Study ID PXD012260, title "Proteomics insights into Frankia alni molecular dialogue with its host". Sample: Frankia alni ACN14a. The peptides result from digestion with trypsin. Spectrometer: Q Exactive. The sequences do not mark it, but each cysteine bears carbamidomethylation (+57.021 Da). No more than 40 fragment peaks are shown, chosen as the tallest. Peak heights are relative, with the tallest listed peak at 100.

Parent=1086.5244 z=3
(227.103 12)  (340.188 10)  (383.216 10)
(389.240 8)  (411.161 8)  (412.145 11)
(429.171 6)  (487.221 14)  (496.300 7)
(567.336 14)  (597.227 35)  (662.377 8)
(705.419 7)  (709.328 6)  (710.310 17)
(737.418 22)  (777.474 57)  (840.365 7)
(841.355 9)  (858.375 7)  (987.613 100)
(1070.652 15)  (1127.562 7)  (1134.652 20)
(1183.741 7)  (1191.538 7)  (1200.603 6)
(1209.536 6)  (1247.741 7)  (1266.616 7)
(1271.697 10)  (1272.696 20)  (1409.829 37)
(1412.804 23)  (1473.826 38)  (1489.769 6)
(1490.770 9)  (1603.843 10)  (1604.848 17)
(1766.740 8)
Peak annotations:
| m/z | ion |
|---|---|
| 383.216 | y3 |
| 496.300 | y4 |
| 567.336 | y5 |
| 777.474 | y7 |
| 389.240 | y7 2+ |
| 987.613 | y9 |
| 1134.652 | y10 |
| 1247.741 | y11 |
| 1473.826 | y13 |
| 737.418 | y13 2+ |
| 1200.603 | y21 2+ |
| 429.171 | b5 |
| 858.375 | b9 |
| 1209.536 | b12 |
| 1070.652 | y10-CH4SO |
| 1183.741 | y11-CH4SO |
| 1409.829 | y13-CH4SO |
| 705.419 | y13-CH4SO 2+ |
| 411.161 | b5-H2O |
| 412.145 | b5-NH3 |
| 597.227 | b7-NH3 |
| 709.328 | b8-H2O |
| 710.310 | b8-NH3 |
| 840.365 | b9-H2O |
| 841.355 | b9-NH3 |
| 1191.538 | b12-H2O |
| 1766.740 | b17-H2O |
| 227.103 | int PE |
| 340.188 | int PEL |
| 487.221 | int PELM[+15.9949] |
Possible sequences:
#1 QGAGDQGLMFGFACDQTPELM[+15.9949]PLPIALAHR (probable, 90%)
Intensity explained: 82%; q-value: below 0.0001; Source protein: S-adenosylmethionine synthase (metK, Q0RF87); Residues: 126-155; Protein's organism: Frankia alni